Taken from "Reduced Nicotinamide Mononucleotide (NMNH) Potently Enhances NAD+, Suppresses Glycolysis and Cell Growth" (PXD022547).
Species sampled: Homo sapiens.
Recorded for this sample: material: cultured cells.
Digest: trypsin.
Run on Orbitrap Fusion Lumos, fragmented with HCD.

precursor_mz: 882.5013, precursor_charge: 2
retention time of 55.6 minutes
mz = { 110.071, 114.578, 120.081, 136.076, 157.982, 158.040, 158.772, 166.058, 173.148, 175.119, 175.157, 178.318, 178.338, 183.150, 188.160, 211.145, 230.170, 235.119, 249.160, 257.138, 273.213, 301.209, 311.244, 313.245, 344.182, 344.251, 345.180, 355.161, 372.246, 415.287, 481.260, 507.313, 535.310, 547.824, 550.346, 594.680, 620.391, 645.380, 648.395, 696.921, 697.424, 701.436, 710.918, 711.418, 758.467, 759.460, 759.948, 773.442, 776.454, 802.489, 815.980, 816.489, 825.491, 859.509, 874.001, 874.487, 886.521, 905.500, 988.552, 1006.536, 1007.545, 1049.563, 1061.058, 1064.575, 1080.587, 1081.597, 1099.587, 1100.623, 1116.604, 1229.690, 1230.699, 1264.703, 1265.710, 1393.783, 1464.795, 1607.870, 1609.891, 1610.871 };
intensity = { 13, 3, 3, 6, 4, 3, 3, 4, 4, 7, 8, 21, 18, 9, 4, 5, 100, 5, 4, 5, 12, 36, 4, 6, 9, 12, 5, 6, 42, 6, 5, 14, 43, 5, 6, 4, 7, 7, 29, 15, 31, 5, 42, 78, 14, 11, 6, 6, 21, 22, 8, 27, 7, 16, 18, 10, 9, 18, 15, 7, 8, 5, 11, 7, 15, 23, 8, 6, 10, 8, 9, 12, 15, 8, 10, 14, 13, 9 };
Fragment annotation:
y3 344.182
y4 701.436
y5 758.467
y6 859.509
y7 988.552
y8 1116.604
y9 1229.690
b1 301.209
b2 372.246
b3 535.310
b4 648.395
b5 776.454
b6 905.500
b7 1006.536
b9^2 710.918
b11^2 815.980
y8-NH3 1099.587
a1 273.213
a2 344.251
a3 507.313
parent-NH3^2 874.001
int. ETGK[+229.1629] 645.380
immonium Y 136.076
whole tag 230.170
b7 isotope 1007.545
y9 isotope 1230.699
Putative IDs: {"[+229.1629]-AAYLQETGK[+229.1629]PLD": "99%"}
Modifications: a TMT 6/10/11-plex tag on the N-terminus and a TMT 6/10/11-plex tag on K9
Explained intensity: 49%
Bonds covered: 10 of 11
Protein: Annexin A1 (ANXA1, P04083)
Position in protein: 82-93
Measured neutral mass: 1762.988 Da
Peptide ends: one end was not made by the enzyme
Residues whose order the peaks leave open: P10-L11